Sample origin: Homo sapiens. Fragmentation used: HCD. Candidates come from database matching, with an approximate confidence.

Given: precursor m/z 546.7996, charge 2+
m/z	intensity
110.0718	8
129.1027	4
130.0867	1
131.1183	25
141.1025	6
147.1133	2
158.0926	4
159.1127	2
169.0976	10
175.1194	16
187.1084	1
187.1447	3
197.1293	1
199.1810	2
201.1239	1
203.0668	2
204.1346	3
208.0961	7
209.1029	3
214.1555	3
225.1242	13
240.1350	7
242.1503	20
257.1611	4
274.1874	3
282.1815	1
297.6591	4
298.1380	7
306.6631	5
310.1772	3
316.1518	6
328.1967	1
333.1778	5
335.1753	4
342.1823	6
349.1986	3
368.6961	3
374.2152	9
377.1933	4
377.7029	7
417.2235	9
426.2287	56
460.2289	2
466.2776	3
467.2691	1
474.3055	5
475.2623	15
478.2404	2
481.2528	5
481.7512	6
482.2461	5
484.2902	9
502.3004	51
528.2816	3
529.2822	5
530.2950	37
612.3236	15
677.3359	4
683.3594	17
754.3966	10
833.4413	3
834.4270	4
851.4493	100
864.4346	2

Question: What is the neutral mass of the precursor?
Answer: Using (m/z − 1.00728) × 2, the mass is 1091.585 Da.

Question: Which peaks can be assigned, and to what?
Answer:
y1 +R	175.1194
y4 +GAA	374.2152
y5 +T	475.2623
y6 +H	612.3236
y6²⁺	306.6631
y7 +A	683.3594
y7²⁺	342.1823
y8 +A	754.3966
y8²⁺	377.7029
y9 +P	851.4493
y9²⁺	426.2287
b2 +LQ	242.1503
y1-NH3	158.0926
y6-H2O²⁺	297.6591
y7-H2O²⁺	333.1778
y8-H2O²⁺	368.6961
y9-H2O	833.4413
y9-NH3	834.4270
y9-H2O²⁺	417.2235
y10-H2O²⁺	481.2528
b2-NH3	225.1242
a2	214.1555
int(PA-CO)	141.1025
int(PA)	169.0976
int(AH)	209.1029
int(PAA)	240.1350
int(PAAH)	377.1933
int(PAAHT)	478.2404
Imm-H	110.0718
y10-H2O²⁺ 13C	481.7512

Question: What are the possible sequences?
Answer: LQPAAHTGAAR
Probability: 99%

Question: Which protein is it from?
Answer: Interleukin-1 receptor type 2 (IL1R2, P27930), residues 16 to 26.